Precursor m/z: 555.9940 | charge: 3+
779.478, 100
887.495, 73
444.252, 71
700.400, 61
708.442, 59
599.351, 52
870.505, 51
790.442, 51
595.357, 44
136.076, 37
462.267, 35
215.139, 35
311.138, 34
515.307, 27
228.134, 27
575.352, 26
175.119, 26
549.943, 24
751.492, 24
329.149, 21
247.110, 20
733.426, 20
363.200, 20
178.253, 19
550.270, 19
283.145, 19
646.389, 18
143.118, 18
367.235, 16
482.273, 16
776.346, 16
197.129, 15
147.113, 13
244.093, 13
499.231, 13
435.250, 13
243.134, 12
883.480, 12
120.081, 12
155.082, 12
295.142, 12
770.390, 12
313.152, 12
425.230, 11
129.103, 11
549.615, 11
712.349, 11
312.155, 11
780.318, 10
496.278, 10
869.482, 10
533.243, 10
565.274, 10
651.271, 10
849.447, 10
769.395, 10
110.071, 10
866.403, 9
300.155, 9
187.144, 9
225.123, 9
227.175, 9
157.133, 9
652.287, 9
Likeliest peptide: LRPDLLAPGSALVSTR, firm, 99%
Modified residues: none
Chemical formula: C73H128N22O22
Precursor mass error: +1.7 ppm
Matched intensity: 43%
Bonds covered: 11 of 15
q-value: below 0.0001
Measured neutral mass: 1664.960 Da
Interpreted peaks:
779.478, 100 = b7
887.495, 73 = y9
444.252, 71 = y9++
700.400, 61 = unassigned
708.442, 59 = b6
599.351, 52 = unassigned
870.505, 51 = unassigned
790.442, 51 = y8
595.357, 44 = b5
136.076, 37 = unassigned
462.267, 35 = y4
215.139, 35 = unassigned
311.138, 34 = unassigned
515.307, 27 = unassigned
228.134, 27 = unassigned
575.352, 26 = y5
175.119, 26 = y1
549.943, 24 = unassigned
751.492, 24 = unassigned
329.149, 21 = unassigned
247.110, 20 = unassigned
733.426, 20 = y7
363.200, 20 = y3
178.253, 19 = unassigned
550.270, 19 = unassigned
283.145, 19 = unassigned
646.389, 18 = y6
143.118, 18 = unassigned
367.235, 16 = unassigned
482.273, 16 = b4
776.346, 16 = unassigned
197.129, 15 = unassigned
147.113, 13 = unassigned
244.093, 13 = unassigned
499.231, 13 = unassigned
435.250, 13 = y9-H2O++
243.134, 12 = unassigned
883.480, 12 = unassigned
120.081, 12 = unassigned
155.082, 12 = int(PG)
295.142, 12 = unassigned
770.390, 12 = unassigned
313.152, 12 = int(APGS)
425.230, 11 = unassigned
129.103, 11 = unassigned
549.615, 11 = unassigned
712.349, 11 = unassigned
312.155, 11 = unassigned
780.318, 10 = unassigned
496.278, 10 = unassigned
869.482, 10 = y9-H2O
533.243, 10 = unassigned
565.274, 10 = unassigned
651.271, 10 = unassigned
849.447, 10 = unassigned
769.395, 10 = unassigned
110.071, 10 = unassigned
866.403, 9 = unassigned
300.155, 9 = unassigned
187.144, 9 = unassigned
225.123, 9 = unassigned
227.175, 9 = int(LL)
157.133, 9 = unassigned
652.287, 9 = unassigned
Further peaks fit a co-eluting peptide: ELGITPDLVR, charge 2, m/z 556.82; its peaks: 243.13 -> b2, 300.16 -> b3, 599.35 -> y5, 700.40 -> y6, 870.51 -> y8

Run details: Sample species: Moorella thermoacetica ATCC 39073. The sample: strain: ATCC 39073. Protease for the digest: trypsin. Acquisition details: instrument Orbitrap Fusion Lumos, fragmentation HCD.